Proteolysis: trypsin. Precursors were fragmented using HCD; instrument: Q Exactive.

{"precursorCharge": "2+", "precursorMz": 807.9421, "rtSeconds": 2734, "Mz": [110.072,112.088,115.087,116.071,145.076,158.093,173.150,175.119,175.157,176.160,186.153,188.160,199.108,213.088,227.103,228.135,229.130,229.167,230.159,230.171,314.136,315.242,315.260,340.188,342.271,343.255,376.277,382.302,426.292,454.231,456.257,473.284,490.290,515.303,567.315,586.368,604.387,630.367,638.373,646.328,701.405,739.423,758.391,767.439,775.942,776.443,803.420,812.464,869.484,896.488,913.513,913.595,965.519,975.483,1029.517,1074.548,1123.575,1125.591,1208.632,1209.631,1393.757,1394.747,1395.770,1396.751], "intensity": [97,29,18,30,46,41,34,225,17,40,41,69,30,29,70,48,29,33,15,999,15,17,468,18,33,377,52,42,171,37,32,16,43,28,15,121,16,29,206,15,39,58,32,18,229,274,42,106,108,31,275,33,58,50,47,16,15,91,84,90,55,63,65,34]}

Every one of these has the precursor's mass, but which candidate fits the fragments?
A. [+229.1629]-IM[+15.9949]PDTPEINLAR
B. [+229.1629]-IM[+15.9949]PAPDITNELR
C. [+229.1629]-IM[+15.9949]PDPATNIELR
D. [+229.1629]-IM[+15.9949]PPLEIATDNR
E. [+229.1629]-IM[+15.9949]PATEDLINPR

Candidate A. The number of matched b and y ions is 10 for A, 4 for B, 5 for C, 4 for D and 4 for E.

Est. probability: 99%
Identified fragments: 230.17: whole tag, 315.26: a(1), 343.26: b(1), 913.51: y(8), 776.44: precursor-CH4SO++ isotope, 775.94: precursor-CH4SO++, 175.12: y(1), 638.37: b(4)-CH4SO, 426.29: b(2)-CH4SO, 586.37: y(5), 812.46: y(7), 1125.59: y(10), 1209.63: y(11)-CH4SO isotope, 1208.63: y(11)-CH4SO, 965.52: b(7)-CH4SO, 739.42: b(5)-CH4SO, 1029.52: b(7), 490.29: b(2), 803.42: b(5), 158.09: y(1)-NH3, 454.23: int PEIN, 456.26: y(4)-NH3, 896.49: y(8)-NH3, 229.13: y(2)-NH3, 112.09: R-NH3 immonium, 340.19: int PEI, 473.28: y(4), 314.14: int PDT, 567.32: int PEINL